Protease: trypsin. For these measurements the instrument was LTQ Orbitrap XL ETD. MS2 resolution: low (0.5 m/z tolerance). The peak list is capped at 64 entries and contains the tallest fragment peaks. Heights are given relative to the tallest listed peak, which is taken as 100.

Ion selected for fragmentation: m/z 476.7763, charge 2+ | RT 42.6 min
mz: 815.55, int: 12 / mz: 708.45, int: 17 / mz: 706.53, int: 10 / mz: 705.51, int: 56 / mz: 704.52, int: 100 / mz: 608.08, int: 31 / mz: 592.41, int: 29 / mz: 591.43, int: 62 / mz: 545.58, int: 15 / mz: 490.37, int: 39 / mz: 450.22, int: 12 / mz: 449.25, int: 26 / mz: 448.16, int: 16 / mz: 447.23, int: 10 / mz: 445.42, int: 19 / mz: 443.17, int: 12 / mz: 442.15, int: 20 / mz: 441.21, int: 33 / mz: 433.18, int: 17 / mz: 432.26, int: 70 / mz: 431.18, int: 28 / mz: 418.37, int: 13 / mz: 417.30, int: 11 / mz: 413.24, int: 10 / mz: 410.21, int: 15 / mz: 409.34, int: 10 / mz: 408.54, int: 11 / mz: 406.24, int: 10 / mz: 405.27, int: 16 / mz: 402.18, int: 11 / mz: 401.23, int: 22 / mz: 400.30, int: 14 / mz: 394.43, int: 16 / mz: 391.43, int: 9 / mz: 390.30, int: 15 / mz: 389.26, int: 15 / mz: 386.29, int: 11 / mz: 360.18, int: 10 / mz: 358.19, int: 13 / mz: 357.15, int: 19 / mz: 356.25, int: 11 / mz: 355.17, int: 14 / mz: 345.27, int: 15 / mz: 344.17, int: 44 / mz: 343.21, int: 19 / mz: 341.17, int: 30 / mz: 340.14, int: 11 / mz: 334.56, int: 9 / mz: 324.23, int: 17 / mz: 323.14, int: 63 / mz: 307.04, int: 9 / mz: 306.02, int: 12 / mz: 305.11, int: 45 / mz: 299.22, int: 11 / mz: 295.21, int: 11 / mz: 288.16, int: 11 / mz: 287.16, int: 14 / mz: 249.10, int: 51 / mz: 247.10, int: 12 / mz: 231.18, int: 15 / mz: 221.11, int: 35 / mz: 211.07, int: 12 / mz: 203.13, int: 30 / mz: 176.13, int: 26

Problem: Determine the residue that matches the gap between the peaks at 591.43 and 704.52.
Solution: Gap: 113.09 | Match: leucine or isoleucine (L/I) | Residue mass: 113.08

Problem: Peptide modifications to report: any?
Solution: Nope.

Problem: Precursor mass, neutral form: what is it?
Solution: 951.538 Da, where the mass equals 2 times (m/z − 1.00728).

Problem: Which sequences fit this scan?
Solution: FTLTTTIR - confident

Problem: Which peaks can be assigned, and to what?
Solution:
m/z 389.26: y3+
m/z 490.37: y4+
m/z 591.43: y5+
m/z 704.52: y6+
m/z 249.10: b2+
m/z 231.18: b2-H2O+
m/z 344.17: b3-H2O+
m/z 221.11: a2+
m/z 592.41: y5+ M+1
m/z 705.51: y6+ M+1

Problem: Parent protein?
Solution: Retrotransposon hot spot (RHS) protein (TCDM_11283, V5B5A2), residues 91 to 98; it is shared, with other genes numbering 1.

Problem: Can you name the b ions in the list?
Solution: b2.

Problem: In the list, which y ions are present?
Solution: y3, y4, y5 and y6.

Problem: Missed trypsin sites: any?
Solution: None.